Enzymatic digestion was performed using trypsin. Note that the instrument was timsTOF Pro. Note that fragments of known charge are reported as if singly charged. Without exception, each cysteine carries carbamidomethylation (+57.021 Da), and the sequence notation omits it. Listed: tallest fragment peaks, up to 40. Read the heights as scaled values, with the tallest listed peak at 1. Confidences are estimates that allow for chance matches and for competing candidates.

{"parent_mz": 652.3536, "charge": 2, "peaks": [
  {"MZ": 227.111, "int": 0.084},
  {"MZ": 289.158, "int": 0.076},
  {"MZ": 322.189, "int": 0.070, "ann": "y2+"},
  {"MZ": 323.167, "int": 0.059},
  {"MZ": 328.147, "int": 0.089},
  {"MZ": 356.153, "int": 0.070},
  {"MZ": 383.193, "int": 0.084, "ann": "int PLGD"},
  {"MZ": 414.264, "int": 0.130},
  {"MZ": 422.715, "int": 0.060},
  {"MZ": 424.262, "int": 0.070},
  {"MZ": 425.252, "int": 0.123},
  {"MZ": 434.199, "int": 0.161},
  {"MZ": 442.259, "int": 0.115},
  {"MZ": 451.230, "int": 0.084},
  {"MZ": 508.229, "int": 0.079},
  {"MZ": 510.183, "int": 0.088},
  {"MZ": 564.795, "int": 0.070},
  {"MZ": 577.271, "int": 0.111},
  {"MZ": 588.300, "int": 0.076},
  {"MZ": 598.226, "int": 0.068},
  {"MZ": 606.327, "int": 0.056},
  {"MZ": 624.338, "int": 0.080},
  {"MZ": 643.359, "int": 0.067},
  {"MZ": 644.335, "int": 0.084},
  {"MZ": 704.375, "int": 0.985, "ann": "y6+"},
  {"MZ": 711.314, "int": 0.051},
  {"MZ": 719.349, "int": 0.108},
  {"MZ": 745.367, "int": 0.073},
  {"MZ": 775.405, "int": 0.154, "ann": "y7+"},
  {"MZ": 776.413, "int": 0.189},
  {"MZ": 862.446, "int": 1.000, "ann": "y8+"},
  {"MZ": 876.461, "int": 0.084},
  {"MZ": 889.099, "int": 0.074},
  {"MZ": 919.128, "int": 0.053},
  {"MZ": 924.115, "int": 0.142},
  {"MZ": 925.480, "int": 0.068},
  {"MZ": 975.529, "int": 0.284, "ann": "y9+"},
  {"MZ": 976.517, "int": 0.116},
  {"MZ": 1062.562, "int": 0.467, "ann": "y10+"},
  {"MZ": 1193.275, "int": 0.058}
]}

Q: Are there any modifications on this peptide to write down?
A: No, none to report.

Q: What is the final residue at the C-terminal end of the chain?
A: Arginine [R].

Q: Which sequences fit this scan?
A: GALSISAPLGDFR
Confidence: 99%

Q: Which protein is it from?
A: Cdc42 effector protein 5 (CDC42EP5, Q6NZY7), residues 19 to 31.